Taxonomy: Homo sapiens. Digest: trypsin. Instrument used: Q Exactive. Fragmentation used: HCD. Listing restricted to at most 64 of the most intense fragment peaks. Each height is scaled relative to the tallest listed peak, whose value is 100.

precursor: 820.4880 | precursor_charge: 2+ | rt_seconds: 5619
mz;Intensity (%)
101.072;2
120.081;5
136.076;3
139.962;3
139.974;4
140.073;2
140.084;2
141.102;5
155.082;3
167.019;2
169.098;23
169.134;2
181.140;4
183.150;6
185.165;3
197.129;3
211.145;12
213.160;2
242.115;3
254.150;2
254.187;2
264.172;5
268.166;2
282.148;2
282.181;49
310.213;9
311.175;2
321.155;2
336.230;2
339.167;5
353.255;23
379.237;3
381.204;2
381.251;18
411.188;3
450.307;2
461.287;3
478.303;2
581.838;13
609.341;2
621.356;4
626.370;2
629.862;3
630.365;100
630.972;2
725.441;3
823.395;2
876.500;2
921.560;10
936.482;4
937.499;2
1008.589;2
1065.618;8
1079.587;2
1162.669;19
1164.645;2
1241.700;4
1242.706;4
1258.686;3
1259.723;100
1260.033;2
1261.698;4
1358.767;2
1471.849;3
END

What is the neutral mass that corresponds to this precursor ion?
Using (m/z − 1.00728) × 2, the mass is 1638.961 Da.

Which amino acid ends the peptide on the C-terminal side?
R, that is, arginine.

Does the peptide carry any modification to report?
Yes, it has a heavy SILAC label on R16.

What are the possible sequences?
APLVPPGSPVVNALFR[+6.0201] 99%

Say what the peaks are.
ion	m/z
imm. F	120.08
a2+	141.10
int PG	155.08
b2+	169.10
int VP-CO	169.13
y1+	181.14
int PL-CO	183.15
int LV-CO	185.17
int VP	197.13
int PL	211.15
int LV	213.16
int PGS	242.12
a3+	254.19
b3-H2O+	264.17
b3+	282.18
int PLV	310.21
int PPGS	339.17
a4+	353.26
b4+	381.25
a5+	450.31
y8++	461.29
b5+	478.30
y11++	581.84
y5-NH3+	609.34
y12-H2O++	621.36
y5+	626.37
y12++	630.37
y6+	725.44
y8+	921.56
y9+	1008.59
y10+	1065.62
y11+	1162.67
y12-NH3+	1242.71
y12+	1259.72

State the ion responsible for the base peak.
The peak at m/z 630.365 comes from y12++, that is, the last 12 residues (PPGSPVVNALFR), charge 2+.

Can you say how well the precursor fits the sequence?
Theoretical m/z 820.4849; mass error +3.8 ppm.

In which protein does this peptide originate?
Inositol-3-phosphate synthase 1 (ISYNA1, Q9NPH2), residues 466 to 481.

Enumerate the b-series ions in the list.
b2, b3, b4 and b5.